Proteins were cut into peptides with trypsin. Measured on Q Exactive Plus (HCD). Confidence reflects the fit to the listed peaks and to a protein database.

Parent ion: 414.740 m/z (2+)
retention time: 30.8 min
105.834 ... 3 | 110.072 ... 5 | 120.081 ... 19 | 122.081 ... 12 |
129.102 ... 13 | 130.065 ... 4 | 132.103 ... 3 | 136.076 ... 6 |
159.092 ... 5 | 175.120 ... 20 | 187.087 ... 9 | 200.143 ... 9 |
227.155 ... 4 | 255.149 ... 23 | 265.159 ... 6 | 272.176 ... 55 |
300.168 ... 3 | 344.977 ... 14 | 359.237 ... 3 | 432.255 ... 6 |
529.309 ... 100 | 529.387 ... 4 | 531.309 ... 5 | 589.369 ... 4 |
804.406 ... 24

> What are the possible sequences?
1) WIPTGVR (90%)

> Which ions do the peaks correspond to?
529.31 is y5; 272.18 is a2; 175.12 is y1; 432.26 is y4; 265.16 is y5++; 159.09 is Imm-W; 300.17 is b2

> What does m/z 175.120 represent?
The peak at m/z 175.120 is assigned to y1, which represents the last residue (R), charge 1+.

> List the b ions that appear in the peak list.
b2.